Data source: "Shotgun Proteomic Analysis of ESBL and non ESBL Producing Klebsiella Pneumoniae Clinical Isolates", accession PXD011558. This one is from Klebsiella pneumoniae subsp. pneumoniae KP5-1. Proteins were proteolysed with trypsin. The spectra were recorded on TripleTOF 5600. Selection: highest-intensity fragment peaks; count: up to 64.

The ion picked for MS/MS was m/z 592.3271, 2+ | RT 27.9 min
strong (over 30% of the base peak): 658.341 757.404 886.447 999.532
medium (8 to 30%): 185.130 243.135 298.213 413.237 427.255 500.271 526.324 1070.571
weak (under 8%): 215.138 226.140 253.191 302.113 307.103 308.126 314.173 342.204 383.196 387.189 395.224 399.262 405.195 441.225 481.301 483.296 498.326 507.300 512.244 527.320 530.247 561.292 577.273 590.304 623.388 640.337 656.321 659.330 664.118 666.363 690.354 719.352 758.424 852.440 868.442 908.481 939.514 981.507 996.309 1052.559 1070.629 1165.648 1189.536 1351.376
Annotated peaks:
185.130  b(2)
215.138  int LE-CO
243.135  int LE
298.213  b(3)
314.173  int ALE
342.204  int LEV
383.196  int EVPG
387.189  y(3)-H2O
399.262  a(4)
405.195  y(3)
413.237  int ALEV
427.255  b(4)
498.326  a(5)
500.271  y(9)(2+)
526.324  b(5)
527.320  b(5)+i
561.292  y(5)
623.388  b(6)
640.337  y(6)-H2O
658.341  y(6)
757.404  y(7)
868.442  y(8)-H2O
886.447  y(8)
981.507  y(9)-H2O
999.532  y(9)
1052.559  y(10)-H2O
1070.571  y(10)
Suggested sequence: IALEVPGVEEK
Assignment confidence: high, 99%
PTMs: none
Chemical formula: C53H90N12O18
Precursor neutral mass: 1182.640 Da